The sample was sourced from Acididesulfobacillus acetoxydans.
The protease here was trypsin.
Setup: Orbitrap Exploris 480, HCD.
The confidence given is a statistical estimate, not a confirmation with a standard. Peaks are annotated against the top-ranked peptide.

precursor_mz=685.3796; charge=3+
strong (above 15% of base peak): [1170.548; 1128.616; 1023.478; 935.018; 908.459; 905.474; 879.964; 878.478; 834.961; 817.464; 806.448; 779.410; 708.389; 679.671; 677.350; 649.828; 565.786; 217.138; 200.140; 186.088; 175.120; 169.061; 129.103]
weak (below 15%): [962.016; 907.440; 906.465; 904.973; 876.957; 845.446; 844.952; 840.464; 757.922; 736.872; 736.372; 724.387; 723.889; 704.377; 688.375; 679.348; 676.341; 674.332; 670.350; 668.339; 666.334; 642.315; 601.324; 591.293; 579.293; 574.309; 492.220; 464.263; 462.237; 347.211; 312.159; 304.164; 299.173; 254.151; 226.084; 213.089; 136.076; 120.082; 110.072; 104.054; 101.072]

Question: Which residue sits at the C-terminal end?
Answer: Residue: arginine (R).

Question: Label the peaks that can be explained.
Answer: imm Q (101.072) | b2-17 (169.061) | y1 (175.120) | b2 (186.088) | int. GPV (254.151) | b3 (299.173) | y4 (574.309) | y10^2 (601.324) | y12^2 (708.389) | y13^2 (757.922) | y14^2 (806.448) | y15^2 (834.961) | y16^2 (878.478) | y17^2 (935.018)

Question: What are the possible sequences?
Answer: GQLSGPVTLGLQITDENRR (confident, 99%)
Probable second peptide in the scan: AKFDETVDAAFR [z=2] - b2 (200.140) | b3 (347.211) | b4 (462.237) | y4 (464.263) | y5 (579.293) | y7 (779.410) | y9 (1023.478) | y10 (1170.548)